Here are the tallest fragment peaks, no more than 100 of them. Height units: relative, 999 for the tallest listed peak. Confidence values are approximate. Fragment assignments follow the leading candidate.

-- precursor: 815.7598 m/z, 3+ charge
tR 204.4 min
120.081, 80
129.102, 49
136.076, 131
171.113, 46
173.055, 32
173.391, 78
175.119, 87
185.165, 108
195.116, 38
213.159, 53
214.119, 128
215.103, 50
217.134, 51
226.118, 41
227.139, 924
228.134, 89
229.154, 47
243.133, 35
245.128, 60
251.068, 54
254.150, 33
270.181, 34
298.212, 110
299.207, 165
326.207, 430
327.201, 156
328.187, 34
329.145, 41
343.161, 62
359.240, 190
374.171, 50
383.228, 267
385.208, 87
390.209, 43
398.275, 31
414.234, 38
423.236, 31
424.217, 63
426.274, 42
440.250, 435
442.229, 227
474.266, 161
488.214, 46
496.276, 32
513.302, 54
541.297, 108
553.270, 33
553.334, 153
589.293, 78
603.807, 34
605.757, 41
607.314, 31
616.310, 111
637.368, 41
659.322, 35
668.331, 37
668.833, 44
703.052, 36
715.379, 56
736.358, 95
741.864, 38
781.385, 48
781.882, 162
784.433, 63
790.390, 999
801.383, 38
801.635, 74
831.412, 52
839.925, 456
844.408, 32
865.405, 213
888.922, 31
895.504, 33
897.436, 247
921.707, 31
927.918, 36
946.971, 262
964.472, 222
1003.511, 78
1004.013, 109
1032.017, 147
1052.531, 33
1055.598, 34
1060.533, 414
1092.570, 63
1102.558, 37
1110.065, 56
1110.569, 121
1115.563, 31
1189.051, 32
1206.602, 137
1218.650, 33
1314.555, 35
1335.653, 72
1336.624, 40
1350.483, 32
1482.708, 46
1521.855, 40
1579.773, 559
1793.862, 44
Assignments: 120.081 = immonium F | 171.113 = int. GL | 175.119 = y(1) | 185.165 = int. IV-CO | 213.159 = int. IV | 214.119 = int. VGG | 215.103 = int. VD | 217.134 = int. PF-CO | 227.139 = b(2) | 228.134 = int. GGL | 245.128 = int. PF | 270.181 = int. IVG | 298.212 = a(3) | 326.207 = b(3) | 327.201 = int. IVGG | 328.187 = int. LVD | 359.240 = y(3) | 374.171 = int. PFE | 383.228 = b(4) | 385.208 = int. GLVD | 440.250 = b(5) | 474.266 = y(4) | 488.214 = int. PFEN | 553.334 = b(6) | 589.293 = y(5) | 603.807 = y(10)++ | 616.310 = int. PFENK | 659.322 = y(11)-H2O++ | 668.331 = y(11)++ | 668.833 = y(11)++ iso1 | 715.379 = int. PFENKV | 736.358 = y(6) | 741.864 = y(12)++ | 781.385 = y(13)-H2O++ | 781.882 = y(13)-NH3++ | 790.390 = y(13)++ | 831.412 = y(14)-NH3++ | 839.925 = y(14)++ | 865.405 = y(7) | 888.922 = y(15)-NH3++ | 897.436 = y(15)++ | 946.971 = y(16)++ | 964.472 = y(8) | 1003.511 = y(17)++ | 1004.013 = y(17)++ iso1 | 1032.017 = y(18)++ | 1060.533 = y(19)++ | 1092.570 = y(9) | 1110.065 = y(20)++ | 1110.569 = y(20)++ iso1 | 1206.602 = y(10) | 1335.653 = y(11) | 1482.708 = y(12) | 1579.773 = y(13) | 1793.862 = y(15)
Suggested sequence: (ac)-AIVGGLVDVPFENKVEFDDLAR
Certainty: confident
Mods: acetylation on the N-terminus
Molecular formula: C111H173N27O35
Calculated monoisotopic mass: 2444.2587 Da
Precursor mass error: -0.5 ppm
Matched intensity: 79%
Precursor neutral mass: 2444.258 Da
Residues the ladder does not order: A1-I2, L20-A21

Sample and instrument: Conditions of this sample: organism: human gut microbiota; material: fecal microbes (stool). The protease here was trypsin. Instrument used: Orbitrap Fusion. Fragmentation used: HCD.